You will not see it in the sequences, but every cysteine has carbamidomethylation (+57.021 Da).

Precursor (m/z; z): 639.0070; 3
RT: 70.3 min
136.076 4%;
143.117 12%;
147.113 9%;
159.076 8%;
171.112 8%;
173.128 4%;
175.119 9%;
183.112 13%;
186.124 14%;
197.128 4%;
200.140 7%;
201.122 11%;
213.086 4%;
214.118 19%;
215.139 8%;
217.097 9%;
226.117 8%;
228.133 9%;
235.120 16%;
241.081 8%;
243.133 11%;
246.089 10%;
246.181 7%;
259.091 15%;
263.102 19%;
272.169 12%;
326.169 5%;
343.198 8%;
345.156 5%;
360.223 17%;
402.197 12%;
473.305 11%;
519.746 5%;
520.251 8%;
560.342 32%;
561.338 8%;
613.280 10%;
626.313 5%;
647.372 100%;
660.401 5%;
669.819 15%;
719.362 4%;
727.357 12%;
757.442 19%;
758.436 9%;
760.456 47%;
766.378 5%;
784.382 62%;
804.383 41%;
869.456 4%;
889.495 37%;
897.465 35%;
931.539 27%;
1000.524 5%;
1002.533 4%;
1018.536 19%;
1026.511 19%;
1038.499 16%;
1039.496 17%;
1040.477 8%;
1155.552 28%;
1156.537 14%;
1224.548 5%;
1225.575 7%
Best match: ASDKPDLGLEELSSLNVK
Confidence: 99%
PTMs: none
Formula: C82H139N21O31
Intensity explained: 68%
Bonds covered: 13 of 17
Peak annotations: int LG-CO = 143.117, y1 = 147.113, b2 = 159.076, int LG = 171.112, int LS-CO = 173.128, int LS-H2O = 183.112, int NV-CO = 186.124, int LN-CO = 200.140, int LS = 201.122, int PD = 213.086, int NV = 214.118, int LE-CO = 215.139, int LN = 228.133, int EE-H2O = 241.081, int LE = 243.133, y2 = 246.181, int EE = 259.091, int PDL = 326.169, y3-NH3 = 343.198, y3 = 360.223, b4 = 402.197, y4 = 473.305, y5 = 560.342, b12-NH3²⁺ = 626.313, y6 = 647.372, b13-NH3²⁺ = 669.819, b7 = 727.357, y7 = 760.456, b8-H2O = 766.378, b8 = 784.382, y8 = 889.495, b9 = 897.465, y9-H2O = 1000.524, y9 = 1018.536, b10 = 1026.511, b11 = 1155.552

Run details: Taxonomy: Nasonia vitripennis. The protease used was trypsin. The measurements were made on Q Exactive HF.